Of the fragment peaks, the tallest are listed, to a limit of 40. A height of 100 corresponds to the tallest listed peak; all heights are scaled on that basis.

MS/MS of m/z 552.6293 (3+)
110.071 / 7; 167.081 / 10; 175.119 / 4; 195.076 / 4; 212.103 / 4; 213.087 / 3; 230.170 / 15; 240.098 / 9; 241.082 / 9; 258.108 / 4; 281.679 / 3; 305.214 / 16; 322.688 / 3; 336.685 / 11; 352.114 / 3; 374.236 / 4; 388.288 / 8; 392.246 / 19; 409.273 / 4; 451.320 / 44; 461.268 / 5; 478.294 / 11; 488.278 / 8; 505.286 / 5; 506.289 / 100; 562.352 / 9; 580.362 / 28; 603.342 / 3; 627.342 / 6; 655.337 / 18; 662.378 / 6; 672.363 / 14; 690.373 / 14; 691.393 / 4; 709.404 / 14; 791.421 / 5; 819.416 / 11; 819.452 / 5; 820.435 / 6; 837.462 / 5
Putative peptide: (tmtpro)-SNPSEQEEK(tmtpro)
Confidence in the match: firm, 99%
Lower-ranked matches: none
Modifications: a TMTpro tag on the N-terminus and a TMTpro tag on K9
Elemental formula: C57[13C]14H116N14[15N]4O26
Mass error: +0.1 ppm
Backbone bonds with an ion: 8 of 8
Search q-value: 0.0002
Source protein: DnaJ homolog subfamily C member 3 (Dnajc3, Q91YW3)
Position in protein: 134-142
Precursor neutral mass: 1654.866 Da
Order not fixed by the main ion series: none
Matched peaks:
110.071 / 7 ?; 167.081 / 10 ?; 175.119 / 4 ?; 195.076 / 4 ?; 212.103 / 4 int. NP; 213.087 / 3 ?; 230.170 / 15 ?; 240.098 / 9 int. EQ-18; 241.082 / 9 ?; 258.108 / 4 int. EQ; 281.679 / 3 y2-18^2; 305.214 / 16 intact tag; 322.688 / 3 ?; 336.685 / 11 ?; 352.114 / 3 ?; 374.236 / 4 ?; 388.288 / 8 ?; 392.246 / 19 b1; 409.273 / 4 ?; 451.320 / 44 y1; 461.268 / 5 ?; 478.294 / 11 a2; 488.278 / 8 b2-18; 505.286 / 5 ?; 506.289 / 100 b2; 562.352 / 9 y2-18; 580.362 / 28 y2; 603.342 / 3 b3; 627.342 / 6 ?; 655.337 / 18 ?; 662.378 / 6 a4; 672.363 / 14 b4-18; 690.373 / 14 b4; 691.393 / 4 y3-18; 709.404 / 14 y3; 791.421 / 5 a5; 819.416 / 11 b5; 819.452 / 5 y4-18; 820.435 / 6 y4-17; 837.462 / 5 y4

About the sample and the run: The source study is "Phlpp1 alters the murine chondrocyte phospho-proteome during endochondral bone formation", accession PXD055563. The origin of the sample is Mus musculus. Sample conditions: material: chondrocytes; extract: total protein (unenriched); fraction: 03. The digestion used trypsin. The measurements were made on Orbitrap Fusion Lumos.